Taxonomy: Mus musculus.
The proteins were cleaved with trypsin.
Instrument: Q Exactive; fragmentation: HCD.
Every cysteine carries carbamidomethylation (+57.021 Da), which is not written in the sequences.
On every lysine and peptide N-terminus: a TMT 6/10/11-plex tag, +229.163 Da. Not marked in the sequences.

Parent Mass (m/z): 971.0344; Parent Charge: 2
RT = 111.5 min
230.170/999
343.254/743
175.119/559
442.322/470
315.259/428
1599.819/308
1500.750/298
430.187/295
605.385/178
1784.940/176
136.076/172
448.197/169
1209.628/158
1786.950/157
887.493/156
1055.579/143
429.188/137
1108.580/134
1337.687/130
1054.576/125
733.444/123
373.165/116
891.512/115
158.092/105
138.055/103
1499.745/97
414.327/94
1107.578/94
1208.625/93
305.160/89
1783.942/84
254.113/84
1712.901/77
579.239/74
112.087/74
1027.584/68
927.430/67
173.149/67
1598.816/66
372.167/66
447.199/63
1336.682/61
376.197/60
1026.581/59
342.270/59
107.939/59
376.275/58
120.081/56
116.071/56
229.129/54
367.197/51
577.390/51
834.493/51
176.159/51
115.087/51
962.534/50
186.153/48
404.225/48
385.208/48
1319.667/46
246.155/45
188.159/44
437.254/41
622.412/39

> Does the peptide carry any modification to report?
No, there is none to report.

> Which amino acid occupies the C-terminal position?
R, arginine.

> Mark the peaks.
175.119 [y1] | 246.155 [y2] | 404.225 [y4] | 887.493 [y9] | 1107.578 [y11] | 1208.625 [y12] | 1336.682 [y13] | 1499.745 [y14] | 1598.816 [y15] | 343.254 [b1] | 442.322 [b2] | 605.385 [b3] | 733.444 [b4] | 834.493 [b5] | 891.512 [b6] | 1054.576 [b7] | 158.092 [y1-NH3] | 229.129 [y2-NH3] | 1319.667 [y13-NH3] | 315.259 [a1] | 414.327 [a2] | 577.390 [a3] | 1026.581 [a7] | 385.208 [internal PSSI] | 112.087 [immonium R-NH3] | 136.076 [immonium Y] | 230.170 [whole tag] | 1027.584 [a7 isotope] | 1055.579 [b7 isotope]

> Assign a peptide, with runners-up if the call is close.
IVYQTGYPSSIVSAAR - 0.99

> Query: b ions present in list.
b1, b2, b3, b4, b5, b6 and b7.

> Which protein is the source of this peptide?
Superkiller complex protein 3 (Skic3, F8VPK0), residues 1507 to 1522.